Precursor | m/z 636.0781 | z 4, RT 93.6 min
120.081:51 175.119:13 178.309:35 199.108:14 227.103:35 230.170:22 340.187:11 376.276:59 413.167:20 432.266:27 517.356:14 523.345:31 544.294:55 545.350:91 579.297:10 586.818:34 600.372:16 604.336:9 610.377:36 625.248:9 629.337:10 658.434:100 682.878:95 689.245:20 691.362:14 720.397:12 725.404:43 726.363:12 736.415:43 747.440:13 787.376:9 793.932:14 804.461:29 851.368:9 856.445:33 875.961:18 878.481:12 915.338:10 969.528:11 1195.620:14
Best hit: (tmt)-TTILPAEDEM(ox)PEIMDSFK(tmt) 99%
Modified residues: a TMT 6/10/11-plex tag on the N-terminus, oxidation on M10 and a TMT 6/10/11-plex tag on K18
Theoretical neutral mass: 2540.2796 Da
Precursor error: +1.5 ppm
Bond coverage: 10 of 17
Protein: Glutamate--glyoxylate aminotransferase 1 (GGAT1, Q9LR30)
Protein's organism: Arabidopsis thaliana
Precursor neutral mass: 2540.283 Da
Order not fixed by the main ion series: T1-T2, P5-M10, P11-E12
What each peak is:
120.081 51 F immonium
175.119 13 unassigned
178.309 35 unassigned
199.108 14 int PE-CO
227.103 35 int PE
230.170 22 whole tag
340.187 11 int PEI
376.276 59 y1
413.167 20 int PAED
432.266 27 b2
517.356 14 a3
523.345 31 y2
544.294 55 unassigned
545.350 91 b3
579.297 10 unassigned
586.818 34 unassigned
600.372 16 unassigned
604.336 9 unassigned
610.377 36 y3
625.248 9 unassigned
629.337 10 unassigned
658.434 100 b4
682.878 95 unassigned
689.245 20 int PAEDEM(ox)
691.362 14 unassigned
720.397 12 unassigned
725.404 43 y4
726.363 12 unassigned
736.415 43 unassigned
747.440 13 unassigned
787.376 9 unassigned
793.932 14 unassigned
804.461 29 unassigned
851.368 9 unassigned
856.445 33 y5
875.961 18 unassigned
878.481 12 unassigned
915.338 10 unassigned
969.528 11 y6
1195.620 14 y8

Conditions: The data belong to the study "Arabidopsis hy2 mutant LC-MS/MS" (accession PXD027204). Organism of origin: Arabidopsis thaliana. The peptides result from digestion with trypsin. The spectra come from Orbitrap Fusion Lumos, and fragmentation was by HCD.